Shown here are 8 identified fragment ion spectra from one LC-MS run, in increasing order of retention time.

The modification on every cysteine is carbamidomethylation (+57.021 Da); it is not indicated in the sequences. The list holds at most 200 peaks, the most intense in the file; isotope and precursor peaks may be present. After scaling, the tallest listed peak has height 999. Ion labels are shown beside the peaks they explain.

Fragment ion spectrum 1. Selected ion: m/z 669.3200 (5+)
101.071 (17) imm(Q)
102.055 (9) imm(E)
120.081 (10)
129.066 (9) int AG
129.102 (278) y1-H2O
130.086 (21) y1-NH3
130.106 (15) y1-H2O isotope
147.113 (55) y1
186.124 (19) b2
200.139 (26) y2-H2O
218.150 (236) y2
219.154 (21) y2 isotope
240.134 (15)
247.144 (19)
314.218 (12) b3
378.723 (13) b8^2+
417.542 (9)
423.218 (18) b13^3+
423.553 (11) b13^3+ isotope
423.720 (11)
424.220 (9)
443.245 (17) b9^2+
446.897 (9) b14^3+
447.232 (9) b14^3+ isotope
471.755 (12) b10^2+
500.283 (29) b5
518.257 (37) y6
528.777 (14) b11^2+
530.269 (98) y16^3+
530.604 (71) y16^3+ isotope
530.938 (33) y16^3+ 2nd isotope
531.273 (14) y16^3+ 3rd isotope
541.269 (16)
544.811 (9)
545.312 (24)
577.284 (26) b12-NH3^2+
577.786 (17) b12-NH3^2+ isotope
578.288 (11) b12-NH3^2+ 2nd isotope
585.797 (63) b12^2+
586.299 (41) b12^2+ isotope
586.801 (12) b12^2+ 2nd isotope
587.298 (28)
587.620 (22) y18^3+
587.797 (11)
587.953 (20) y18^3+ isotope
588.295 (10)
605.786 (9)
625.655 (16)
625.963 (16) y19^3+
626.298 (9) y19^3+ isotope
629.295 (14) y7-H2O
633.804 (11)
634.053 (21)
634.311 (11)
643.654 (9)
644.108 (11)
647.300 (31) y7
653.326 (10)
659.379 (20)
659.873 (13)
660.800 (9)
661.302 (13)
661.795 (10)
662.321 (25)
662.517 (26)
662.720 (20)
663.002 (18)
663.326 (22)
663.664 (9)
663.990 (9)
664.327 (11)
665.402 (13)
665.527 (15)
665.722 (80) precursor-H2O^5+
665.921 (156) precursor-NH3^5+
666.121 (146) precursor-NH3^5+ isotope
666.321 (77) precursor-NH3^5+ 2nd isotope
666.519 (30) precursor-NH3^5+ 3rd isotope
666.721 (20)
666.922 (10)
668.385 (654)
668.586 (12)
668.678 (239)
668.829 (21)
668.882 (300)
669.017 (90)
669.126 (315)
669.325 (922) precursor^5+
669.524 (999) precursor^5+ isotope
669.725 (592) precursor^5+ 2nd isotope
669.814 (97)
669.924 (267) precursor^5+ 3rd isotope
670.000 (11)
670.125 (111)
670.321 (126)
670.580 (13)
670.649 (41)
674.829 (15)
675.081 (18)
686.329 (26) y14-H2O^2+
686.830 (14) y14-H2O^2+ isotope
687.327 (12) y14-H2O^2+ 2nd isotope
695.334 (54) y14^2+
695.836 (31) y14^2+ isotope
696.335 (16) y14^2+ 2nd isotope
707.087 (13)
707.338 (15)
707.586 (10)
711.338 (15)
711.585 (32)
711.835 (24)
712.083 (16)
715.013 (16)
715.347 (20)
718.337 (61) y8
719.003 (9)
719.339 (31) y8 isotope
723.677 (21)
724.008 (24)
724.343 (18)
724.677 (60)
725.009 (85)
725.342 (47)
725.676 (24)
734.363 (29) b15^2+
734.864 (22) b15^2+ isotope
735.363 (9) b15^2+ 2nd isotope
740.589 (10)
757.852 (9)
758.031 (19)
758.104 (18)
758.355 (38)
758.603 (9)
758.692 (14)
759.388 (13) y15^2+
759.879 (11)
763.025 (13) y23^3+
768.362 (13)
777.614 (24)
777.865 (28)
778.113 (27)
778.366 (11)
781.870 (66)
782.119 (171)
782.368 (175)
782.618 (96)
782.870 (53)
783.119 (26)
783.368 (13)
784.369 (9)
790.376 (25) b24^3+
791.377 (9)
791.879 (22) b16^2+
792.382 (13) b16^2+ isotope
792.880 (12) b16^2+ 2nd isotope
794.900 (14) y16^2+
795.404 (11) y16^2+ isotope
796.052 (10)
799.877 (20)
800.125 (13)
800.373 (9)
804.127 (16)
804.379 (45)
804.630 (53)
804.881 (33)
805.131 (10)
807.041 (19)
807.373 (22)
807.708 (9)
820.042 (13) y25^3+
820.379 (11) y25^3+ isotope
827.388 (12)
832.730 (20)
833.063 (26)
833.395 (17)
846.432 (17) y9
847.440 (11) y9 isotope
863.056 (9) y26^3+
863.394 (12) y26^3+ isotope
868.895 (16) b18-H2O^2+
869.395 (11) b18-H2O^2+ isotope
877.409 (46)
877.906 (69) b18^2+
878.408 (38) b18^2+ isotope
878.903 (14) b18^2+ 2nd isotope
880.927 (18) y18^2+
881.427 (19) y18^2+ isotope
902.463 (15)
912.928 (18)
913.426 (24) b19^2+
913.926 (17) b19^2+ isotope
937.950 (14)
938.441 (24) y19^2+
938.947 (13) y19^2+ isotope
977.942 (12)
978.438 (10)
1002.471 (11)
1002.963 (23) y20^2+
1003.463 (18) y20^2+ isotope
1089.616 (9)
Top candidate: KGKADAGKEGNNPAEN[+0.9840]GDAKTDQAQKAEGAGDAK
How sure: firm

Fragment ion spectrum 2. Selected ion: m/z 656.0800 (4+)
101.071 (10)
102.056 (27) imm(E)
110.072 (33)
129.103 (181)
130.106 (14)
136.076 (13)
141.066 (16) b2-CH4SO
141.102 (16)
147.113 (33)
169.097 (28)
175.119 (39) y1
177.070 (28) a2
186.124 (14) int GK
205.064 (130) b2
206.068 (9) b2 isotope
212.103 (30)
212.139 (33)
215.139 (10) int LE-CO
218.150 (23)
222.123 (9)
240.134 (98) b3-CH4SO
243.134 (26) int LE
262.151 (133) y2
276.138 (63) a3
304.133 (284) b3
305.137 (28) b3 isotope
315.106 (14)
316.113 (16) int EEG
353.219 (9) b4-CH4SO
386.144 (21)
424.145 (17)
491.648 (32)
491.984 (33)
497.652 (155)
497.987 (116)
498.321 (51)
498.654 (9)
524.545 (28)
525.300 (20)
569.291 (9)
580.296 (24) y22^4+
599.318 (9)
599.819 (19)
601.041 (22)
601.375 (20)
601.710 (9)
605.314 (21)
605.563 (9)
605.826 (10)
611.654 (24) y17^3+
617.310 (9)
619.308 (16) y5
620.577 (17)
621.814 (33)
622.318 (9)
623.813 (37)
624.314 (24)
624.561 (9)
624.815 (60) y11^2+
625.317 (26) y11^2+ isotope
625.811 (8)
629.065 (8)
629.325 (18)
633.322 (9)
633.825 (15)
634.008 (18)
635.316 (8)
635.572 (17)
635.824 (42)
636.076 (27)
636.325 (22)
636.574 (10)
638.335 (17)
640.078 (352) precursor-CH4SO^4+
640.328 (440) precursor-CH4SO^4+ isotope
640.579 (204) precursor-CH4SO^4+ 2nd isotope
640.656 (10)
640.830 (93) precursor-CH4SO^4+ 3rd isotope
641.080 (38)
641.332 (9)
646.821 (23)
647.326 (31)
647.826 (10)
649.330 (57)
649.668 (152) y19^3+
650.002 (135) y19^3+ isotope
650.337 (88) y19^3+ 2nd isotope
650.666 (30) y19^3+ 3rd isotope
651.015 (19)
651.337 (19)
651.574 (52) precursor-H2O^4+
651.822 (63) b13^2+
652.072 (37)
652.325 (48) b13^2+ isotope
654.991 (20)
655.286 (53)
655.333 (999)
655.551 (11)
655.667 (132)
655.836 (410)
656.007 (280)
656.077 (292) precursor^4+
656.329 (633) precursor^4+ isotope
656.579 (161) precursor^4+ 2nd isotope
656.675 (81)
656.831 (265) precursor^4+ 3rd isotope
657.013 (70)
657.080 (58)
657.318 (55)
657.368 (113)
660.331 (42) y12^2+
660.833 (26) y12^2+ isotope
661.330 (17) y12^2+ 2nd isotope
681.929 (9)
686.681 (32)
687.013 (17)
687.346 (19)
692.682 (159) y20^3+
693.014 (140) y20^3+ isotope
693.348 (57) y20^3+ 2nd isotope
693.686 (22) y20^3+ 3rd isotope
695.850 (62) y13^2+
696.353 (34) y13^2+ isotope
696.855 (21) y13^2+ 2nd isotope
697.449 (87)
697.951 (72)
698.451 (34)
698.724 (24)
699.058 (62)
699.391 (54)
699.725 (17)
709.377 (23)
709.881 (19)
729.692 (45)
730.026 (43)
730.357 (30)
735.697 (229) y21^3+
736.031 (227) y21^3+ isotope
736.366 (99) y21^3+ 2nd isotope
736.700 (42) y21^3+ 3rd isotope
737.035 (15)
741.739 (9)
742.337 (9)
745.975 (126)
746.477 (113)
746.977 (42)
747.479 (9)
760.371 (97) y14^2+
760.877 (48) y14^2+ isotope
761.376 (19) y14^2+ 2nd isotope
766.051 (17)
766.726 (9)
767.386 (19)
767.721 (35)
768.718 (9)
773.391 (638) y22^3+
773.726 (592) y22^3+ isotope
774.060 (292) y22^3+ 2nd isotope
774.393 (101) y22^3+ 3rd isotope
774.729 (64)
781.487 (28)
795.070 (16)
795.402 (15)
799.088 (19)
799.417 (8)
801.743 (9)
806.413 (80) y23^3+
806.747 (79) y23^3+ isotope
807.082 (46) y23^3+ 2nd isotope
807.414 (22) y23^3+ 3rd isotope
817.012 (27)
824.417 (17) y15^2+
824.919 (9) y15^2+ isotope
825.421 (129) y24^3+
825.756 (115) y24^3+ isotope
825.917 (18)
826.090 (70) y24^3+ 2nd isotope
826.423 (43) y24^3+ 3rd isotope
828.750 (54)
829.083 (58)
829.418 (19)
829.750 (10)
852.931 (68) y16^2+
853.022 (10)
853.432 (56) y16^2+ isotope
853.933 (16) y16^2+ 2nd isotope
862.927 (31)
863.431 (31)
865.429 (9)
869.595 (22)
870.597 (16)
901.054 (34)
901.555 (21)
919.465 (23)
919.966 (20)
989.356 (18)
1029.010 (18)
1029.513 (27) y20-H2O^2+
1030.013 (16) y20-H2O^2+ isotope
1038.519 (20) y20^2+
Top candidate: M[+15.9949]GVLEEGGKGKEAAGSVRTEEVESR
How sure: firm

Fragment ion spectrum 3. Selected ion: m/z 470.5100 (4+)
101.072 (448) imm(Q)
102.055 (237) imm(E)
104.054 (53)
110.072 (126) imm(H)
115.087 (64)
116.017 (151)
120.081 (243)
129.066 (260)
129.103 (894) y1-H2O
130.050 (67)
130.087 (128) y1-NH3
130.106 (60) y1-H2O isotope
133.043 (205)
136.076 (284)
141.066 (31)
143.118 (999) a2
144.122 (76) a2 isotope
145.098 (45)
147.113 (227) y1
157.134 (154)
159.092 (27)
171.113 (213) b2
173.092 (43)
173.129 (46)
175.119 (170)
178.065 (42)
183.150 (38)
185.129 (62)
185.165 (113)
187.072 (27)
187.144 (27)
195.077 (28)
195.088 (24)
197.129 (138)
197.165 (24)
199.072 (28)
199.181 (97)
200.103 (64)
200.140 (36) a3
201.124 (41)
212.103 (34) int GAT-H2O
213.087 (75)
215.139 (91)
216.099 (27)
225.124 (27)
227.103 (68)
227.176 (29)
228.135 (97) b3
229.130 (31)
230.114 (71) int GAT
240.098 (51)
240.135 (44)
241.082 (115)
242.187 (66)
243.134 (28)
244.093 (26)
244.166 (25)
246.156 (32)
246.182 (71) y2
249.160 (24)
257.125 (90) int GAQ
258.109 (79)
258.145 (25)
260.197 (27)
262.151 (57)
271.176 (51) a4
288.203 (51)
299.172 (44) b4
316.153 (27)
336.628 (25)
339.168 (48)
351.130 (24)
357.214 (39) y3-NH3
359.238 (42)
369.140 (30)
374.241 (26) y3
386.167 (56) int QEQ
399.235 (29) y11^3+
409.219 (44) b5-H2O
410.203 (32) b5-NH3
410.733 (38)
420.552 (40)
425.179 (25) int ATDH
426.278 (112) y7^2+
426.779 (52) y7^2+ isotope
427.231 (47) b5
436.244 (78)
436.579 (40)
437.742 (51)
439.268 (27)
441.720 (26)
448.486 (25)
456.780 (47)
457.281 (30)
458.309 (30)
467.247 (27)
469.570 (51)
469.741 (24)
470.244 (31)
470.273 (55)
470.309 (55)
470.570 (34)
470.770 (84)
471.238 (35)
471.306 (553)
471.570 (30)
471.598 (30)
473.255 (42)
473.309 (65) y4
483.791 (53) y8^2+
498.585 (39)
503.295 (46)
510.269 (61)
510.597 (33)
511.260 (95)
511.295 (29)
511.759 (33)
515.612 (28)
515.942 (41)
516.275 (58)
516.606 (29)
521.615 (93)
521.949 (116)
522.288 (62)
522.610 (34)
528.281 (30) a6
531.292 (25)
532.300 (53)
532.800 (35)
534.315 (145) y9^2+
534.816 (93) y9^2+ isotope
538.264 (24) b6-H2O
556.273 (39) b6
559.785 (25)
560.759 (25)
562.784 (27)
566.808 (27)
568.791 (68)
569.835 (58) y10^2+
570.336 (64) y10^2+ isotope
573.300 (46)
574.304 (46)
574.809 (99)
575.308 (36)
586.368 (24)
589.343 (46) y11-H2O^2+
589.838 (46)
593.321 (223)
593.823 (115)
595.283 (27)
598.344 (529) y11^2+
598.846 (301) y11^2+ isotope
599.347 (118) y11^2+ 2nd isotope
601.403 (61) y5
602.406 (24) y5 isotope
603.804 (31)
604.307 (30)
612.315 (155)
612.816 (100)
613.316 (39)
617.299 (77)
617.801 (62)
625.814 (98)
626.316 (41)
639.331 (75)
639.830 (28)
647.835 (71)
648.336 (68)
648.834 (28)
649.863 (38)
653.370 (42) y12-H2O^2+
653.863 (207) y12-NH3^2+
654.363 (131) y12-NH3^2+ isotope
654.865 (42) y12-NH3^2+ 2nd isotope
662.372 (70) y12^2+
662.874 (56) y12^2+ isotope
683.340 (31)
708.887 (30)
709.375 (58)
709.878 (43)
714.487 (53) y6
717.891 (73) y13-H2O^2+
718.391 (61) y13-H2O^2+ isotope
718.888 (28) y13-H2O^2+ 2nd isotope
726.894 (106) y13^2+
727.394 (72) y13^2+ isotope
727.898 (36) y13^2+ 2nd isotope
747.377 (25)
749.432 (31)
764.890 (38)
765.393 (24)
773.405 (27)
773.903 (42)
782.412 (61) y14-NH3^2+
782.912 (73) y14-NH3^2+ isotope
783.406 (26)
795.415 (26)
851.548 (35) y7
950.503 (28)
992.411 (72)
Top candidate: GLGAQEQGATDHIKVQVK
How sure: good

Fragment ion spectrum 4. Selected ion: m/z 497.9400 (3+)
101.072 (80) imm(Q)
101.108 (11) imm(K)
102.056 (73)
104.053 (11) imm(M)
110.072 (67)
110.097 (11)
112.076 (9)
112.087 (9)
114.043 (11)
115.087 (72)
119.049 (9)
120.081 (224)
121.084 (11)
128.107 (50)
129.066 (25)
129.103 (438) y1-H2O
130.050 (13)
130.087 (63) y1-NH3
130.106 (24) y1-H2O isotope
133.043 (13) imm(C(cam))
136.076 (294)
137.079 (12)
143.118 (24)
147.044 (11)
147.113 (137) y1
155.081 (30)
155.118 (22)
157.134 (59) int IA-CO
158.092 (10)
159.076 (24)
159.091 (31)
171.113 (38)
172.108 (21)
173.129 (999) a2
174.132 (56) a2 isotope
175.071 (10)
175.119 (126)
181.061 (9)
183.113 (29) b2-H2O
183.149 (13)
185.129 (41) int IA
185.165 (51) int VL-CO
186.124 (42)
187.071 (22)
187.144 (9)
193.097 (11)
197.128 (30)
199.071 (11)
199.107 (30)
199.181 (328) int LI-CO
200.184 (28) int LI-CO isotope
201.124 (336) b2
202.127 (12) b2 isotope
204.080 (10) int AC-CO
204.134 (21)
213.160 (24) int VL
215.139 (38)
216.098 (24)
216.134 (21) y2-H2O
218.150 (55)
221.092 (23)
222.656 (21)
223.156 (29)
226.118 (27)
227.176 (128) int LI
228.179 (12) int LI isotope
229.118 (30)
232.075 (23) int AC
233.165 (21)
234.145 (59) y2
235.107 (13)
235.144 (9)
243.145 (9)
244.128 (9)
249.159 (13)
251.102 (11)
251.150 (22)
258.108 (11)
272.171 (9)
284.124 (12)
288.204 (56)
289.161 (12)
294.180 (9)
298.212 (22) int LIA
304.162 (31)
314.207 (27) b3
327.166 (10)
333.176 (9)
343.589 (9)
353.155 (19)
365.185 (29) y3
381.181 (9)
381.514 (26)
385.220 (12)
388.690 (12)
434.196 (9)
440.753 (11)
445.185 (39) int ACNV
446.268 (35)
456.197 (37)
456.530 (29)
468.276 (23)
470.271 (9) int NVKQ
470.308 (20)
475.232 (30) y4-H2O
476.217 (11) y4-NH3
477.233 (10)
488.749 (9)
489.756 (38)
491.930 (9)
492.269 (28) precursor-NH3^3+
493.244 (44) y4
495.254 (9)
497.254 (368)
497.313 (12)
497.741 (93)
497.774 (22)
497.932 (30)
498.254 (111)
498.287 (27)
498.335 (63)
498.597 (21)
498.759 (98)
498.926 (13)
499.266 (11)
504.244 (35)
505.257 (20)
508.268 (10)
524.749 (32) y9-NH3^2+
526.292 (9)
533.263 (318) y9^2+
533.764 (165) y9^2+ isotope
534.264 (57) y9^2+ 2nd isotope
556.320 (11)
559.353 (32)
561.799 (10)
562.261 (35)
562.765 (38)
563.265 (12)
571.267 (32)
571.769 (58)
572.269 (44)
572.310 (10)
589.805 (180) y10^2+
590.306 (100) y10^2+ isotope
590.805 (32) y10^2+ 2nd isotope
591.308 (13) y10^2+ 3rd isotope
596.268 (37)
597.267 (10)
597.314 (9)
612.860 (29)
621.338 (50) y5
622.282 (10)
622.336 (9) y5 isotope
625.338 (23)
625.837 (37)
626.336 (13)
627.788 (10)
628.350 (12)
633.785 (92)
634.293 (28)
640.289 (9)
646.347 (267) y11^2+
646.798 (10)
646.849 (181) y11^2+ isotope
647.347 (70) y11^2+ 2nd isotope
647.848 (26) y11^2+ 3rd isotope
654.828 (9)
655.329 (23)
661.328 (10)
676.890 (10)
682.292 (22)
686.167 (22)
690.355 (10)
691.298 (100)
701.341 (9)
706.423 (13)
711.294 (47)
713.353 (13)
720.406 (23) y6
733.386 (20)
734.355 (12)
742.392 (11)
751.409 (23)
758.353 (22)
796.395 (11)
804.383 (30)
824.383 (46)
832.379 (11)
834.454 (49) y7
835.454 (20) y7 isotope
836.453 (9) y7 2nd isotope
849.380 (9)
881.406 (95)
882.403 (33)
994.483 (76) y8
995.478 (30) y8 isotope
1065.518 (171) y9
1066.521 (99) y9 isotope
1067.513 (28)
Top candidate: TVLIACNVKQMSK
How sure: firm

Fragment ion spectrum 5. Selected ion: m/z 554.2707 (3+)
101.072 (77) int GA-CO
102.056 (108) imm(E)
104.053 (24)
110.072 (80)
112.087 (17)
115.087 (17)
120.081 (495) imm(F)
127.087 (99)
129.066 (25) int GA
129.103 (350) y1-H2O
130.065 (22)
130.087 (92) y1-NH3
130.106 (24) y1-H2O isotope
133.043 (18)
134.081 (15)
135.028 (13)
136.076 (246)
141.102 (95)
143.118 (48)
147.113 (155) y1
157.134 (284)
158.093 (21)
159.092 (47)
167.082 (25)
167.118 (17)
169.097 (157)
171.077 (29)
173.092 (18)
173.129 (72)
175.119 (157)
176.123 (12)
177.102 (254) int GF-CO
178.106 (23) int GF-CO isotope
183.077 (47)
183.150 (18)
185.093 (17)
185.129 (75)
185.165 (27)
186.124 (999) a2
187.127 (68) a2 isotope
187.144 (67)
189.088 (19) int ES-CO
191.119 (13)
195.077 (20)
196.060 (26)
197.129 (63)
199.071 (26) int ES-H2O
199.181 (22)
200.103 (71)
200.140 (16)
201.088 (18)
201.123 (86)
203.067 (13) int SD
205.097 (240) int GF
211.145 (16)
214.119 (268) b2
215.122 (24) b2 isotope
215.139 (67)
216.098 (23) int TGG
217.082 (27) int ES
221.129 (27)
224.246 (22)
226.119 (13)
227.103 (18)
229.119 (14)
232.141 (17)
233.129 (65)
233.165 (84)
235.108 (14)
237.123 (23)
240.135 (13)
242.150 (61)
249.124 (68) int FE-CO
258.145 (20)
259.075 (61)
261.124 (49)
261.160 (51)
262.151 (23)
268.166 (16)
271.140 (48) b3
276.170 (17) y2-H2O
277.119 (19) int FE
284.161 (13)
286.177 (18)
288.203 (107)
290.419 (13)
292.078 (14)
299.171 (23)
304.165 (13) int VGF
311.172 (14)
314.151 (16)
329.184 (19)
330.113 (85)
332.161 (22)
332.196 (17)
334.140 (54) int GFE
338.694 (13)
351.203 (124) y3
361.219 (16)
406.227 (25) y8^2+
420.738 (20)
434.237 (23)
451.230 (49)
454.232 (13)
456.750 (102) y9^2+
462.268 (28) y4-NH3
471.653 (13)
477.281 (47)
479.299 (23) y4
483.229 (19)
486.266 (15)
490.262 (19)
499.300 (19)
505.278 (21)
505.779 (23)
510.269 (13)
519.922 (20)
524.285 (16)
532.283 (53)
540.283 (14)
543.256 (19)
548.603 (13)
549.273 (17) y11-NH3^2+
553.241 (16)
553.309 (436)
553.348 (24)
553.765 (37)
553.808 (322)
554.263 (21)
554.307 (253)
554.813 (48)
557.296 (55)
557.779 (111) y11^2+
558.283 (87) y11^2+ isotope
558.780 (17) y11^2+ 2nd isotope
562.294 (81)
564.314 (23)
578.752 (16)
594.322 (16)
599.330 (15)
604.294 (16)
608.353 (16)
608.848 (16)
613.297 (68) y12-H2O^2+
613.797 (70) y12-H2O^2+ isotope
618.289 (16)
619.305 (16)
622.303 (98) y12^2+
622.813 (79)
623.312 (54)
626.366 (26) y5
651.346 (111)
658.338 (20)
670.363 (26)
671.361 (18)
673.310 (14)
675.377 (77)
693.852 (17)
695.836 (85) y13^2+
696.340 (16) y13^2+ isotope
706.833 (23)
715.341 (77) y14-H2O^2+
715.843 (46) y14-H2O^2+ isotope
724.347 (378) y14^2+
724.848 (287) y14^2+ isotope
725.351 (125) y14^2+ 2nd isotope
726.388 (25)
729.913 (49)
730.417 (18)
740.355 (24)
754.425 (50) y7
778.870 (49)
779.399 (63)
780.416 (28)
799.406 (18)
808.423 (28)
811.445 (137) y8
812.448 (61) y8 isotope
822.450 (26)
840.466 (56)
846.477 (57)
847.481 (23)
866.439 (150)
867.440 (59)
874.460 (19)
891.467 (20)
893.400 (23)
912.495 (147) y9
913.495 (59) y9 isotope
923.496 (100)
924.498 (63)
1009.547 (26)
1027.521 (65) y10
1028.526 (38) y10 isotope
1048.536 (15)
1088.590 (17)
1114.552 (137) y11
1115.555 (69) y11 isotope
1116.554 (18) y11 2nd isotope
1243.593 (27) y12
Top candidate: NVGFESDTGGAFKGFK
How sure: firm

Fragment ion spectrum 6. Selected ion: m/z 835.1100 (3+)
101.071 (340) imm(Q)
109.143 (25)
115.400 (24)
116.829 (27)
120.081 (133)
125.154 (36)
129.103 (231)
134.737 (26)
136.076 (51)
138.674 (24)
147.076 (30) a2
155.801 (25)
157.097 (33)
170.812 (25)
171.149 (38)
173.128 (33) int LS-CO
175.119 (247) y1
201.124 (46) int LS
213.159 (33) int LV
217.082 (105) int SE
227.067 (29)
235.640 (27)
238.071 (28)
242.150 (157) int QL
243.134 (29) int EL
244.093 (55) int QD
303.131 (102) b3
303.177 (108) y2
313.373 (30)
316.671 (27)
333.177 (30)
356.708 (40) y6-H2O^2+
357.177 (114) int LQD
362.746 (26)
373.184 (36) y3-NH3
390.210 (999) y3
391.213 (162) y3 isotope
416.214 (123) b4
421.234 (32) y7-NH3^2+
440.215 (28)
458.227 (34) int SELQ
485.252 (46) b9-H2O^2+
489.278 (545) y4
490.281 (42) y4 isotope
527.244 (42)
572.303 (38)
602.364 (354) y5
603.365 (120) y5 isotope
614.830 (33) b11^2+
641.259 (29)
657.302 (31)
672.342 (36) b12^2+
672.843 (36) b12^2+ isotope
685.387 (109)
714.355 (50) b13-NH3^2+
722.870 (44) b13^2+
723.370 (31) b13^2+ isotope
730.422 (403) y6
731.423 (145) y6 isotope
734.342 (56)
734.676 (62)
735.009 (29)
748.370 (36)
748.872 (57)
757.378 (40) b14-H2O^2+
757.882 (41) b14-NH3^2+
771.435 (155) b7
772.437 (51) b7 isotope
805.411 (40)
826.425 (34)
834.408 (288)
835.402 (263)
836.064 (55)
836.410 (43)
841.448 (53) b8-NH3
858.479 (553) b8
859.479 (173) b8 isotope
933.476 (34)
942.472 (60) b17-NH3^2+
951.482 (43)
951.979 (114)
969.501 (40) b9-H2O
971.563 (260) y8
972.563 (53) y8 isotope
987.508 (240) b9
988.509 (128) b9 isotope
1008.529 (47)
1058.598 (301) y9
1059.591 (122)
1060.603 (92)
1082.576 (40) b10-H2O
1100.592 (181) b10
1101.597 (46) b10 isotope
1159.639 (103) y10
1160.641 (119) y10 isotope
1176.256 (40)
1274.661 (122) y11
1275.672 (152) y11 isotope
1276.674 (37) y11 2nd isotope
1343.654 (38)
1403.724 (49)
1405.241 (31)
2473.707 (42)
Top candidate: SSQLKNLSELQDTSLQQLVSQR as its M+1 isotope
How sure: good

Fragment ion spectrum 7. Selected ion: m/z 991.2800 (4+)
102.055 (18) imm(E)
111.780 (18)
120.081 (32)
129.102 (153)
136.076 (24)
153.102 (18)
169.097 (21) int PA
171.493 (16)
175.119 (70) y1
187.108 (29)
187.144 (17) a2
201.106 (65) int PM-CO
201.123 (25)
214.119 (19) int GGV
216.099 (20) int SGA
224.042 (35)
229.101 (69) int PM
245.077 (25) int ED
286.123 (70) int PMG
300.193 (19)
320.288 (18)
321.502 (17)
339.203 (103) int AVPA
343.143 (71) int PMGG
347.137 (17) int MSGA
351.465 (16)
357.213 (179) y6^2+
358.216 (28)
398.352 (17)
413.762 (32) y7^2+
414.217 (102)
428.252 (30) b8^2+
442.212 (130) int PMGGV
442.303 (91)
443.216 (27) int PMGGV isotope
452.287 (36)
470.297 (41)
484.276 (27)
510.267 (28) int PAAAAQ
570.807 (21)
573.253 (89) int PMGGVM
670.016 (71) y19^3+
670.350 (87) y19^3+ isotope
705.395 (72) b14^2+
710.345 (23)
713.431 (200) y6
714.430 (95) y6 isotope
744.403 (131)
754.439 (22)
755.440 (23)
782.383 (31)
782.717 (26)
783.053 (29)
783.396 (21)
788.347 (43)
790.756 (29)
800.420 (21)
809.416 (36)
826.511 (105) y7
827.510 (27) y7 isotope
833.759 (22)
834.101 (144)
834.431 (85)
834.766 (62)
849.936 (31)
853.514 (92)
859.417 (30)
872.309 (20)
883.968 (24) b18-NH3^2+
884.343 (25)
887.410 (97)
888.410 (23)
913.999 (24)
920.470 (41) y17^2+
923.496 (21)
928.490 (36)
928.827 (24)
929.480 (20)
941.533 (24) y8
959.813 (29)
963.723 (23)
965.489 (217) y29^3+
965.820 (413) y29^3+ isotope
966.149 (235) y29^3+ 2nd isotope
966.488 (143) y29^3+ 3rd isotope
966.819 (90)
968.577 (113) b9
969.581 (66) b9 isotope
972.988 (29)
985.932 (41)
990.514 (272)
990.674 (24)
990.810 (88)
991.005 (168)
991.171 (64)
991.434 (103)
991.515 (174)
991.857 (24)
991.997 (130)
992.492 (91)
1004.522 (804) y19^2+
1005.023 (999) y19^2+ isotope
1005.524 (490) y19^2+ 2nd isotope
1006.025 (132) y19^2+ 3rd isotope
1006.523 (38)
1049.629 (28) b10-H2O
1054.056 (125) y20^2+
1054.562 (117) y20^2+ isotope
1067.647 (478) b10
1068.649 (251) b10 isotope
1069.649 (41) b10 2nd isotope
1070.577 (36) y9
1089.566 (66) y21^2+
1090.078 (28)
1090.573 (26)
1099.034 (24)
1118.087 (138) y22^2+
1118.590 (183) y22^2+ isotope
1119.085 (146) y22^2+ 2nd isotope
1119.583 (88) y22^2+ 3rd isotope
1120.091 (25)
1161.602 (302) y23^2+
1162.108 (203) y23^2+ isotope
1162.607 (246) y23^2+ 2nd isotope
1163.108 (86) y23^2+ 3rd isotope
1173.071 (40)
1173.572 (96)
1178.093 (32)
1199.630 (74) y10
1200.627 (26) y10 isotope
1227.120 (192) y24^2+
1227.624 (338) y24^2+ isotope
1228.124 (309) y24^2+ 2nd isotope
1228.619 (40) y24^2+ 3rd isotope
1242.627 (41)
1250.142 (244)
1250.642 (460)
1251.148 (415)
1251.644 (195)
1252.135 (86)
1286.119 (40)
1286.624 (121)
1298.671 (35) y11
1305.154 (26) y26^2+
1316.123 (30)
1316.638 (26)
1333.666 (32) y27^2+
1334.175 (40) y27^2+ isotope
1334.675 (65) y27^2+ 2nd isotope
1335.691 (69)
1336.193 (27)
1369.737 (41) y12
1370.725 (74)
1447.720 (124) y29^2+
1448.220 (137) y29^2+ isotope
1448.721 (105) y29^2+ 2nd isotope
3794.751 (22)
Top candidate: TLKIQDVGLVPMGGVMSGAVPAAAAQEAVEEDIPIAKER as its M+1 isotope
How sure: good

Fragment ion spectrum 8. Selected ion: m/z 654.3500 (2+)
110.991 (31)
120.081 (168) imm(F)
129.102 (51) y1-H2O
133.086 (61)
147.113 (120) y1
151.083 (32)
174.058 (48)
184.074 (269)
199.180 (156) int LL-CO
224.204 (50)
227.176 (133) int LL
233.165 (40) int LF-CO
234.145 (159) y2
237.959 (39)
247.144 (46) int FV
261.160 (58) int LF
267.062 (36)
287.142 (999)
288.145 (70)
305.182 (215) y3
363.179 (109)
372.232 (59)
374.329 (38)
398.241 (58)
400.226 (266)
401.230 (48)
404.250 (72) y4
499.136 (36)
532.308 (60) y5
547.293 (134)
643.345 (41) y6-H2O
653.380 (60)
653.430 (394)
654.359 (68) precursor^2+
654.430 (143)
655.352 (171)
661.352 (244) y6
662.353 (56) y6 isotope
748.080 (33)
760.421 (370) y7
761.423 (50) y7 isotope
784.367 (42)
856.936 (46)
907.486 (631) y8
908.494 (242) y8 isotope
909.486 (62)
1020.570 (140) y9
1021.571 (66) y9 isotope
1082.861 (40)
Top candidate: [+43.0058]-MLLFVEQVASK
How sure: good

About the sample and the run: Sample source (organism): Homo sapiens. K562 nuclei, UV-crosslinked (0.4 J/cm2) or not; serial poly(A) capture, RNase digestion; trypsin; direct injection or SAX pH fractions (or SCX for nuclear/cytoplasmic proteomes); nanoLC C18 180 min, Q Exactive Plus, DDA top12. Conditions of this sample: strain: K562; material: nuclear fraction; extract: total protein; method: nanoLC-MS/MS Q Exactive Plus, data-dependent. Proteins were digested with trypsin. Frag. method: HCD.